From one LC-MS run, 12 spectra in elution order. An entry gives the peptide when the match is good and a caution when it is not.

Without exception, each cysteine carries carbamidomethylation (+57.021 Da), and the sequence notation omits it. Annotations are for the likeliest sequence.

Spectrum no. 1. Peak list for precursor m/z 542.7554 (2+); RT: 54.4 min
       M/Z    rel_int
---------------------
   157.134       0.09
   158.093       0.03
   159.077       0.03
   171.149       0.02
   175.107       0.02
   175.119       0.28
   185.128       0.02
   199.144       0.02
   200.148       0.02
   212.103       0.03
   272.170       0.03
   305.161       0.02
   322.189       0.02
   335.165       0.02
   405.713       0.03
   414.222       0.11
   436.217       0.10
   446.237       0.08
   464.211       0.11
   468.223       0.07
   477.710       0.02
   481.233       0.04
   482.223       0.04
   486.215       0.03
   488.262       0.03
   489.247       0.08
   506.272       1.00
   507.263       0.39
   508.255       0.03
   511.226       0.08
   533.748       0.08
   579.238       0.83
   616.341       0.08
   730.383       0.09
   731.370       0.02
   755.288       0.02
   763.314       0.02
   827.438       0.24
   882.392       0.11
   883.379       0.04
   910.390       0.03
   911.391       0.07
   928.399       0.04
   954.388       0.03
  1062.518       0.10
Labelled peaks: 157.134: a2; 158.093: y1-NH3; 175.119: y1; 185.128: b2; 305.161: y2-NH3; 322.189: y2; 436.217: a4; 464.211: b4; 486.215: y8++; 488.262: y4-H2O; 489.247: y4-NH3; 506.272: y4; 533.748: parent-H2O++; 579.238: b5; 882.392: a8; 910.390: b8; 954.388: y8-NH3
Best hit: LAQEDPSFR + a sodium ion in place of a proton (+21.982 Da) (site open) (prob. 0.90)

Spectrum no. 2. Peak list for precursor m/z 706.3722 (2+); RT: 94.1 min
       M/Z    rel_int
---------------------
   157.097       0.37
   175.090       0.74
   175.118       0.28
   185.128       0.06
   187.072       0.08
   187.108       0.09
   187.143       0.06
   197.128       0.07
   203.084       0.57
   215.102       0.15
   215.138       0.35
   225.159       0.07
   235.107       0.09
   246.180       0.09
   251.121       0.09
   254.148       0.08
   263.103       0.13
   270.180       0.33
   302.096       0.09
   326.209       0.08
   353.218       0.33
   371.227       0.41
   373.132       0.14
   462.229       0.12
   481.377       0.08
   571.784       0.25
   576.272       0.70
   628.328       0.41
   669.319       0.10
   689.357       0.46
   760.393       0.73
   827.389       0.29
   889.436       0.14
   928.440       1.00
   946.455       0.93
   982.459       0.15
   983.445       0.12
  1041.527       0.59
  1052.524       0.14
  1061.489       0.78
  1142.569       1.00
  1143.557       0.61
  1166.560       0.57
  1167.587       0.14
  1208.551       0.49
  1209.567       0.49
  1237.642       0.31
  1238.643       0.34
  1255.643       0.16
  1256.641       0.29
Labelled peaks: 157.097: b2; 187.143: int. LT-CO; 197.128: int. LT-H2O; 215.138: int. LT; 246.180: y2; 270.180: b3; 353.218: b4-H2O; 371.227: b4; 571.784: y11++; 628.328: y12++; 669.319: y6; 827.389: y8; 928.440: y9; 1041.527: y10; 1052.524: b11; 1142.569: y11; 1166.560: b12; 1237.642: y12-H2O; 1238.643: y12-NH3; 1255.643: y12
Best hit: GVLTITSATGENVK with a sodium ion in place of a proton (+21.982 Da); the site is not settled (prob. 0.90)
Taxon: Pseudomonas aeruginosa

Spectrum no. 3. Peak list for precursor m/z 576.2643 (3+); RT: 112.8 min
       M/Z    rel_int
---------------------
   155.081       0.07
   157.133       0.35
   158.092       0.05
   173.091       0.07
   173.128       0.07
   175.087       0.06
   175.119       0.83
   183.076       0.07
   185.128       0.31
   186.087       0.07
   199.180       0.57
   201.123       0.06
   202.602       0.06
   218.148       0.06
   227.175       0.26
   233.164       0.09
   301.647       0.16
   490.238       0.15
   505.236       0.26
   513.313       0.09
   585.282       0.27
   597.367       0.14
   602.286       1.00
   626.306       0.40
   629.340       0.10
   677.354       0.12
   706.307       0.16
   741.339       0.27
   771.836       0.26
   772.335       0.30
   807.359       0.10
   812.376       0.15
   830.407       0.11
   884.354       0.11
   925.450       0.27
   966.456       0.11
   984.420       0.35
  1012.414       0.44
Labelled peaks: 157.133: a2; 158.092: y1-NH3; 173.128: int. SL-CO; 175.119: y1; 185.128: b2; 201.123: int. SL; 301.647: y5++; 505.236: y4; 602.286: y5; 626.306: y11++; 706.307: y12++; 771.836: y13++; 772.335: y13++ 13C; 807.359: y14++; 884.354: b8; 984.420: a9; 1012.414: b9
Best hit: LAMCSLDAQIPSQDR with a sodium ion in place of a proton (+21.982 Da); the site is not settled (prob. 0.90)
Taxon: Pseudomonas aeruginosa

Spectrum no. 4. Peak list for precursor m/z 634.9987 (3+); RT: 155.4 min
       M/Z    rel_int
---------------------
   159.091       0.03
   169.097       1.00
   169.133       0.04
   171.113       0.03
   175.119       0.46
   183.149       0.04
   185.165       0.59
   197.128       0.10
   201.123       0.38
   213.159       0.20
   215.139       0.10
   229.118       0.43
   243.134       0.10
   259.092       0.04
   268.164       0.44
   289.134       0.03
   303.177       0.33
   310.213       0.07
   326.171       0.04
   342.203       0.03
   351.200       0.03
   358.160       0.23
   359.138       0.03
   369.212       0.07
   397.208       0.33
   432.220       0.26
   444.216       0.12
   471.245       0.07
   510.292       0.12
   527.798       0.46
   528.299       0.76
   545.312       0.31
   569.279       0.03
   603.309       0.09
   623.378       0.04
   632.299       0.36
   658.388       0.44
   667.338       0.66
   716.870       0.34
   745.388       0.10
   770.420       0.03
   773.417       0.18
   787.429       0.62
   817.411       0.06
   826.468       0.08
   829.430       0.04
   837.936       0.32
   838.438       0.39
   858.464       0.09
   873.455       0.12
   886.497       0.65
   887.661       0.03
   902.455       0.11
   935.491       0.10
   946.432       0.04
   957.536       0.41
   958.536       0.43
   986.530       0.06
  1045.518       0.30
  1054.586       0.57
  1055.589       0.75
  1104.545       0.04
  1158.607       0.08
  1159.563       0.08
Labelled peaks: 175.119: y1; 201.123: a2; 229.118: b2; 342.203: int. ELV; 358.160: b3; 444.216: y4; 471.245: b4; 603.309: y11++; 632.299: y6; 667.338: y13++; 716.870: y14++; 745.388: y7; 773.417: y15++; 829.430: y16-NH3++; 837.936: y16++; 838.438: y16++ 13C; 858.464: y8; 902.455: y17++; 1045.518: b10; 1158.607: b11
Best hit: VEELVGAPIDIISTGPDR + a sodium ion in place of a proton (+21.982 Da) (site open) (prob. 0.90)
Taxon: Pseudomonas aeruginosa

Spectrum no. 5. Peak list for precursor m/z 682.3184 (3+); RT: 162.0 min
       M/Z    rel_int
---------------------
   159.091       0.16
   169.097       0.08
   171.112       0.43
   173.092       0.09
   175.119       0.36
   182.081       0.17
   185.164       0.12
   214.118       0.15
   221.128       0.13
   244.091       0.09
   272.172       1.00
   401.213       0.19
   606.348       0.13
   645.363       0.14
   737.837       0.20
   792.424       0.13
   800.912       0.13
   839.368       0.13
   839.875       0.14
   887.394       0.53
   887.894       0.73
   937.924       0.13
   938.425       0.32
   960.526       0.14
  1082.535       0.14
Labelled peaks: 159.091: Imm-W; 171.112: b2; 173.092: int. AT; 175.119: y1; 272.172: y2; 401.213: y3; 737.837: y11++; 887.394: y14++; 887.894: y14++ 13C; 937.924: y15++
Best hit: VATPSDWVYLNNFDEPR + a sodium ion in place of a proton (+21.982 Da) (site open) (prob. 0.40)

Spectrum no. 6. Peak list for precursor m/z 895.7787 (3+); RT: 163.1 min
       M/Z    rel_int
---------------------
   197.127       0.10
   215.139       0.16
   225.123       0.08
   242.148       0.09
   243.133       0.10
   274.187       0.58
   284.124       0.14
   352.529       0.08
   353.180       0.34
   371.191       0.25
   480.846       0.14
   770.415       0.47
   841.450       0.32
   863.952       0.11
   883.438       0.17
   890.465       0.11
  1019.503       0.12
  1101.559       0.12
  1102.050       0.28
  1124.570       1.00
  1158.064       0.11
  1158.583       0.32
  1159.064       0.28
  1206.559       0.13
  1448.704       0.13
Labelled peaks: 197.127: int. PV; 215.139: a2; 225.123: b2-H2O; 242.148: int. LQ; 243.133: b2; 274.187: y2; 284.124: int. PAD; 353.180: b3-H2O; 371.191: b3; 770.415: y7; 841.450: y8; 1124.570: y11; 1158.064: y22++; 1206.559: b11
Best hit: ELQISEENAGLLELPADAPVGQDVR with a sodium ion in place of a proton (+21.982 Da) (unlocalised) (prob. 0.40)

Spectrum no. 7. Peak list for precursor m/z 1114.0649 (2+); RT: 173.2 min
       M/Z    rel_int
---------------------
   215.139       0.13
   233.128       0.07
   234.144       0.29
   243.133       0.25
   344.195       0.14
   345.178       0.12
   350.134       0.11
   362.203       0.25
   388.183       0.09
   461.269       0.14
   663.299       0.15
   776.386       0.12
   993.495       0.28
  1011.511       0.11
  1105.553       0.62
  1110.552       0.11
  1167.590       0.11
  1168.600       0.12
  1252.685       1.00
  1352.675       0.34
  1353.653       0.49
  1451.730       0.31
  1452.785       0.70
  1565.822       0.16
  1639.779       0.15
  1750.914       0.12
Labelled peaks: 215.139: a2; 234.144: y2; 243.133: b2; 344.195: y3-H2O; 345.178: y3-NH3; 350.134: int. YAD; 362.203: y3; 388.183: b3-H2O; 461.269: y4; 663.299: b6; 776.386: b7; 993.495: y9-H2O; 1011.511: y9; 1105.553: parent-NH3++; 1167.590: y11; 1168.600: y11 13C; 1352.675: y13; 1451.730: y14; 1750.914: y17
Best hit: ELYADALVNAGVLSAEQVQSK with a sodium ion in place of a proton (+21.982 Da); the site is not settled (prob. 0.90)
Taxon: Pseudomonas aeruginosa

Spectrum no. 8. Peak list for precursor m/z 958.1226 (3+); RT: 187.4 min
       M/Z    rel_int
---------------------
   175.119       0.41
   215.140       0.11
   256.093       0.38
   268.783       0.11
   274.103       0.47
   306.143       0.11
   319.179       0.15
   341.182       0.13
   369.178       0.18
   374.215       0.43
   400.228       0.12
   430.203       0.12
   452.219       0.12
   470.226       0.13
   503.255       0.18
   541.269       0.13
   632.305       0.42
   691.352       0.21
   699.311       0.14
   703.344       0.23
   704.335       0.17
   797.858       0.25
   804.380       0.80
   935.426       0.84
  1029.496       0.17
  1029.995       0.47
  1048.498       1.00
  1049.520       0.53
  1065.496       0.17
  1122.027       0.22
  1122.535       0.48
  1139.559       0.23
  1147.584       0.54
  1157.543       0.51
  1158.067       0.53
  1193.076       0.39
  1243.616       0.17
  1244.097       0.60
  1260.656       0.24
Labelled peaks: 175.119: y1; 215.140: int. TI; 256.093: b3-H2O; 274.103: b3; 369.178: b4-H2O; 374.215: y3; 470.226: b5-H2O; 503.255: y4; 541.269: b6-H2O; 632.305: y5; 703.344: y6; 804.380: y7; 935.426: y8; 1029.496: y20++; 1048.498: y9; 1122.027: y22++; 1122.535: y22++ 13C; 1147.584: y10; 1157.543: y23++; 1193.076: y24++; 1243.616: y25++; 1260.656: y11
Best hit: DGTITAANASSISDGASALVLMTAEEAQR and a sodium ion in place of a proton (+21.982 Da), position not fixed by the fragments (prob. 0.90)
Taxon: Pseudomonas aeruginosa

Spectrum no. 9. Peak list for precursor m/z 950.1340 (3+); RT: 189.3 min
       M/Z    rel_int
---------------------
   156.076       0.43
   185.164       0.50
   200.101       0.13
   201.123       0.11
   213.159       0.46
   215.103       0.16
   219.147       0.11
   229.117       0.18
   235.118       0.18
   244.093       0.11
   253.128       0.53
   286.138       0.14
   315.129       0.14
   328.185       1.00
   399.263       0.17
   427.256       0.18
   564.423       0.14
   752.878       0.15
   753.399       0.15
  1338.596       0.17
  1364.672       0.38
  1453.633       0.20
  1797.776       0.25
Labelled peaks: 156.076: y1; 185.164: a2; 200.101: int. AQ; 201.123: int. VT; 213.159: b2; 215.103: int. VD; 229.117: int. DL; 235.118: y2-H2O; 244.093: int. QD; 253.128: y2; 286.138: int. DVA; 315.129: int. AQD; 328.185: b3; 427.256: b4; 1338.596: y12; 1453.633: y13
Best hit: LVDVAQDLVVTEIDCGTEHGLLMSPH (prob. 0.90)
Elemental formula: C122H198N32O42S2; Calculated monoisotopic mass: 2847.3783 Da; Taxon: Pseudomonas aeruginosa; Termini: one end was not made by the enzyme

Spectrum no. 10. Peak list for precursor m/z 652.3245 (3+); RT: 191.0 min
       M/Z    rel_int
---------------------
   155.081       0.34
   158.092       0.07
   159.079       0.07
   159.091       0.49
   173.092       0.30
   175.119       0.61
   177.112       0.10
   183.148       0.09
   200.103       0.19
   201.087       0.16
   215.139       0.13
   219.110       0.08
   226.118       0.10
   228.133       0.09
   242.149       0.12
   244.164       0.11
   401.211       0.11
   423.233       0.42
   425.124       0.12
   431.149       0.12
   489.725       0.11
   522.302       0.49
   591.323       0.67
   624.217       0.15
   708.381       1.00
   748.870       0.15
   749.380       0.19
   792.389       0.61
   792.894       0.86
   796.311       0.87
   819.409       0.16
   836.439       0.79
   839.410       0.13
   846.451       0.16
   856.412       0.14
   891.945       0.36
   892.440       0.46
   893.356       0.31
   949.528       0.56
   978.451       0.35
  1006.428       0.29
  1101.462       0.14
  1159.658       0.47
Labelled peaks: 155.081: b2-H2O; 158.092: y1-NH3; 159.091: Imm-W; 173.092: b2; 175.119: y1; 200.103: int. AQ; 226.118: b3-H2O; 242.149: int. LQ; 423.233: y3; 425.124: int. SAE(+21.98)D; 522.302: y4; 708.381: y5; 748.870: y12++; 792.389: y13++; 792.894: y13++ 13C; 796.311: b8; 819.409: y6-NH3; 836.439: y6; 856.412: y14++; 891.945: y15++; 892.440: y15++ 13C; 893.356: b9; 949.528: y7; 978.451: a10; 1006.428: b10; 1159.658: y9
Best hit: ATAQSAEDPILQWVTFR and a sodium ion in place of a proton (+21.982 Da), position not fixed by the fragments (prob. 0.90)
Taxon: Pseudomonas aeruginosa

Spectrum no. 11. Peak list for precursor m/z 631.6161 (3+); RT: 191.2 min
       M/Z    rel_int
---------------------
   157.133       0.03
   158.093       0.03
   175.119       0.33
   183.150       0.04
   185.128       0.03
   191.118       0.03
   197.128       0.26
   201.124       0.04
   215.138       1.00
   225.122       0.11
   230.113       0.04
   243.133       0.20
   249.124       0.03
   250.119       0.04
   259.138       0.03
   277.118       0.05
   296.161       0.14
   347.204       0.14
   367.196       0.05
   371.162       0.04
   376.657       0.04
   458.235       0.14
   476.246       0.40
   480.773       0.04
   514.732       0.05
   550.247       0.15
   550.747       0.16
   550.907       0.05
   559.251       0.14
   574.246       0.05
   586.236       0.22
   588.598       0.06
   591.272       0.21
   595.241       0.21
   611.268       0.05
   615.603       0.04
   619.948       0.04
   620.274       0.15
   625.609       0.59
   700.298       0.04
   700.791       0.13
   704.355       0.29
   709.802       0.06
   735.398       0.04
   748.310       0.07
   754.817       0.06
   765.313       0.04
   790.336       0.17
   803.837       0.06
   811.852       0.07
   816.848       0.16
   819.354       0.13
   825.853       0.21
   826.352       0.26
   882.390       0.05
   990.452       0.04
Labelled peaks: 157.133: int. LA-CO; 158.093: y1-NH3; 175.119: y1; 185.128: int. LA; 215.138: a2; 225.122: b2-H2O; 230.113: y4-NH3++; 243.133: b2; 259.138: y2-NH3; 296.161: b3-H2O; 347.204: y3; 367.196: b4-H2O; 458.235: y4-H2O; 476.246: y4; 550.907: y15+++; 574.246: y5-NH3; 588.598: y16+++; 591.272: y5; 625.609: parent-H2O+++; 704.355: y6; 754.817: y13++; 790.336: y14++; 816.848: y15-H2O++; 825.853: y15++; 826.352: y15++ 13C; 882.390: y16++
Best hit: ELAAFAQFASDLDEATR, carrying a calcium ion in place of two protons (+37.947 Da) at an undetermined site (prob. 0.90)
Taxon: Pseudomonas aeruginosa

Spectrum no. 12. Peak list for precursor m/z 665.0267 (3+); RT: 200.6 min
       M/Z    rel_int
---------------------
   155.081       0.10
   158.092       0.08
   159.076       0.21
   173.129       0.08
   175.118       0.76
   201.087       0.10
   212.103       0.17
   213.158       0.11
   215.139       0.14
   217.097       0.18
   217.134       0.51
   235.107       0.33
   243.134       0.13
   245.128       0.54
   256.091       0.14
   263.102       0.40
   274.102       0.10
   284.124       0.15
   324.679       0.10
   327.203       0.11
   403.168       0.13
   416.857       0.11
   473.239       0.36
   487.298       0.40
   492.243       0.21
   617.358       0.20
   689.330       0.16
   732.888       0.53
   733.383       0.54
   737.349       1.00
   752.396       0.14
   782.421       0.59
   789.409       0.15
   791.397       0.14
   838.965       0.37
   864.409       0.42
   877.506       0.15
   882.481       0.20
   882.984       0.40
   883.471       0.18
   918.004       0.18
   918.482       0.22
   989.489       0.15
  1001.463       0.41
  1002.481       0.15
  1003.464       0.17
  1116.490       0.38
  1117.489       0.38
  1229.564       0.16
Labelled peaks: 158.092: y1-NH3; 159.076: b2; 175.118: y1; 212.103: b3-H2O; 256.091: int. GDT-H2O; 274.102: int. GDT; 617.358: y5; 732.888: y14++; 733.383: y14++ 13C; 782.421: y15++; 789.409: y7; 838.965: y16++; 882.481: y17++; 882.984: y17++ 13C; 918.004: y18++
Best hit: ASASLVIAGLVAEGDTLIDR with a sodium ion in place of a proton (+21.982 Da) (unlocalised) (prob. 0.40)

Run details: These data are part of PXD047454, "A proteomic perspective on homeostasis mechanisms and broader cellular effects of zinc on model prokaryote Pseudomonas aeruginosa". Species of origin: Pseudomonas aeruginosa PAO1. Peptides were generated by digestion with trypsin. Spectra were acquired on Q Exactive.